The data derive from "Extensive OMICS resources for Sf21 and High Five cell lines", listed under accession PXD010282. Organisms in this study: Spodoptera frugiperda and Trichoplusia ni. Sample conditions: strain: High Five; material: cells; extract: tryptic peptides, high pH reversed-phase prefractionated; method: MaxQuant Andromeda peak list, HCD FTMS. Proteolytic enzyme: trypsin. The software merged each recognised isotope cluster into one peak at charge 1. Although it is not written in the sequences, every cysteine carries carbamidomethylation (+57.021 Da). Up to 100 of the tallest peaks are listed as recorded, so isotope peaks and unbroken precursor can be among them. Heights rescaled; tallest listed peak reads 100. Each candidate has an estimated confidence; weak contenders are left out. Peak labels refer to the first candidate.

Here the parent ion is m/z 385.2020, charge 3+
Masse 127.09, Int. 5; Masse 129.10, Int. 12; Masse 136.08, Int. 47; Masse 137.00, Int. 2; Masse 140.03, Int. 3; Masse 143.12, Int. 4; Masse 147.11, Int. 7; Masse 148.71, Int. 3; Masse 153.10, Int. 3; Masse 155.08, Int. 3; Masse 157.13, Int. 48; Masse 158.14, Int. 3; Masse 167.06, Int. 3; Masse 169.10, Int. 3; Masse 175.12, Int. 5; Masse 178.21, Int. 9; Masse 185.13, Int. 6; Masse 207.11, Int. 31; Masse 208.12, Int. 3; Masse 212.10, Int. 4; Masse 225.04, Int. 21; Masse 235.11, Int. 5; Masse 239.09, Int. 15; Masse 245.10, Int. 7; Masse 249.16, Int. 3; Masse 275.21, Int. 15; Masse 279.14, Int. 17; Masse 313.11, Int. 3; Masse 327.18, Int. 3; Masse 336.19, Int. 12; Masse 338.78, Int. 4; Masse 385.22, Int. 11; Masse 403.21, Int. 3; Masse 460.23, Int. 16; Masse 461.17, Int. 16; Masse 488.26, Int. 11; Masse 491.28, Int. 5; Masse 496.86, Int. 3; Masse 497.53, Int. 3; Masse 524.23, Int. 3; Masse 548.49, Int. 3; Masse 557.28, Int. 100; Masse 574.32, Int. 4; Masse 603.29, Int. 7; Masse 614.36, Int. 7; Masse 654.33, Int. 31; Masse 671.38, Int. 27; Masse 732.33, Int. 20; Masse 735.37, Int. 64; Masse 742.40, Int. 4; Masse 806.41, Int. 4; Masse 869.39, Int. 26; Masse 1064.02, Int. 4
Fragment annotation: 147.11 y1 +K, 275.21 y2 +K, 491.28 y4 +TD, 735.37 y6 +PM[Oxidation], 806.41 y7 +A, 185.13 b2 +AL, 129.10 y1-H2O, 671.38 y6-CH4SO, 157.13 a2, 461.17 int. PM[Oxidation]TD, 136.08 Imm-Y, 158.14 a2 isotope
ID: ALYAPM[Oxidation]TDKK (0.99)
Molecular formula: C51H84N12O16S; Theoretical neutral mass: 1152.5849 Da; Mass error: -0.6 ppm; Cleavages seen: 6 of 9; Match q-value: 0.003; Protein match: Protein ABHD16A isoform X1 (LOC113499751, A0A7E5W6I0); Residues: 109-118; Organism: Trichoplusia ni; Residues whose order the peaks leave open: A1-L2, P5-M6, T7-D8